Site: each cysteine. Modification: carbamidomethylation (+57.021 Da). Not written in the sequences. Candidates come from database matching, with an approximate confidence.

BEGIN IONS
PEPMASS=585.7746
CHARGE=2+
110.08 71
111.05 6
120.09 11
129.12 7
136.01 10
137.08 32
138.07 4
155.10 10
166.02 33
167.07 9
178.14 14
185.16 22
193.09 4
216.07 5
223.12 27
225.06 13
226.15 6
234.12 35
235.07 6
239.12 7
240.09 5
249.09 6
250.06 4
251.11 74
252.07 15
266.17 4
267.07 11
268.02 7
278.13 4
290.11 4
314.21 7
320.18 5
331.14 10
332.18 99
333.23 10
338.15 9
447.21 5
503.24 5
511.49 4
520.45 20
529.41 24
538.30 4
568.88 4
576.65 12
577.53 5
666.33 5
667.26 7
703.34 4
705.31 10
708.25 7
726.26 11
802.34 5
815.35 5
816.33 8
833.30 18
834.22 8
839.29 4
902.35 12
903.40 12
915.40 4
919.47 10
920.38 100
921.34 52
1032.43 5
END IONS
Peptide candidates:
* LHSQEEDFR[Label:13C(6)15N(4)] - 0.99
Chemical formula: C43[13C]6H73N11[15N]4O18
Error: +0.5 ppm
Explained intensity: 67%
Bonds covered: 7 of 8
Protein: GRIP1-associated protein 1 (GRIPAP1, Q4V328)
Species: Homo sapiens
Order taken from the database: none
Fragment annotation: 185.16 -> y1; 332.18 -> y2; 447.21 -> y3; 705.31 -> y5; 833.30 -> y6; 920.38 -> y7; 529.41 -> y8 2+; 251.11 -> b2; 338.15 -> b3; 839.29 -> b7; 314.21 -> y2-H2O; 815.35 -> y6-H2O; 816.33 -> y6-NH3; 902.35 -> y7-H2O; 903.40 -> y7-NH3; 520.45 -> y8-H2O 2+; 320.18 -> b3-H2O; 223.12 -> a2; 234.12 -> b4 2+ or b2-NH3; 576.65 -> precursor-H2O 2+; 110.08 -> imm(H); 120.09 -> imm(F); 834.22 -> y6 iso1; 921.34 -> y7 iso1

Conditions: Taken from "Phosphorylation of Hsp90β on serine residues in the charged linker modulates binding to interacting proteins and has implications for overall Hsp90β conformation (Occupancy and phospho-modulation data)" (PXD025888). Organism of origin: Homo sapiens. The measurements were made on Orbitrap Fusion. Expect fragment mass errors of up to 0.5 m/z.